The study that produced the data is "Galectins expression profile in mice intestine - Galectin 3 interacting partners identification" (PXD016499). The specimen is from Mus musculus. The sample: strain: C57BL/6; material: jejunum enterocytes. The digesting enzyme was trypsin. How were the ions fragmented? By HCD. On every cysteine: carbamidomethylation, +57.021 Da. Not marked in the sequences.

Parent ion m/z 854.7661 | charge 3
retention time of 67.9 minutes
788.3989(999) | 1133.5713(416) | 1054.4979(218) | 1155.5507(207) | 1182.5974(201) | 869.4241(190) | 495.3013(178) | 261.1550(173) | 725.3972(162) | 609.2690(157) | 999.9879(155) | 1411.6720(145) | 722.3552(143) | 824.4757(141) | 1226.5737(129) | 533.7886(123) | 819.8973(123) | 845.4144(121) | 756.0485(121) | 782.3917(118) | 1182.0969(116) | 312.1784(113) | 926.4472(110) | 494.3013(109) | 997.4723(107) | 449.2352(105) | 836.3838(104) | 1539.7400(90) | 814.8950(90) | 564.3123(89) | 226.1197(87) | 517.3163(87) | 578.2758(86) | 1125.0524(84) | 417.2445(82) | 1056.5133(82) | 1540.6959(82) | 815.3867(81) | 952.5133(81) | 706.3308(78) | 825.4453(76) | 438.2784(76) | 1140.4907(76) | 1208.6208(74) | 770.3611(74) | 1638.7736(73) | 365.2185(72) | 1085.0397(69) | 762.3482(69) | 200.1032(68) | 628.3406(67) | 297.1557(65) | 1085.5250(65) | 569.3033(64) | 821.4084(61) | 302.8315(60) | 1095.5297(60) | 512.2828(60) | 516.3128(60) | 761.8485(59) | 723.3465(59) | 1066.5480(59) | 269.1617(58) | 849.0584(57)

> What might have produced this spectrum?
- AGAPPGLFNVVQGGAATGQFLCHHR [0.99]

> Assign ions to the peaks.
{"200.1032": "b3", "226.1197": "internal GAP", "269.1617": "a4", "297.1557": "b4", "312.1784": "y2", "365.2185": "internal PPGL", "449.2352": "y3", "512.2828": "internal PPGLF", "564.3123": "b7", "578.2758": "y9++", "609.2690": "y4", "628.3406": "internal PGLFNV", "706.3308": "y13++", "722.3552": "y5", "761.8485": "y14-NH3++", "762.3482": "y14-NH3++ isotope", "770.3611": "y14++", "788.3989": "y22+++", "819.8973": "y15++", "869.4241": "y6", "926.4472": "y17++", "997.4723": "y7", "999.9879": "y18++", "1054.4979": "y8", "1056.5133": "y19++", "1085.0397": "y20++", "1125.0524": "y21-NH3++", "1133.5713": "y21++", "1155.5507": "y9", "1182.0969": "y22++", "1182.5974": "y22++ isotope", "1208.6208": "b13", "1226.5737": "y10", "1411.6720": "y13", "1539.7400": "y14", "1638.7736": "y15"}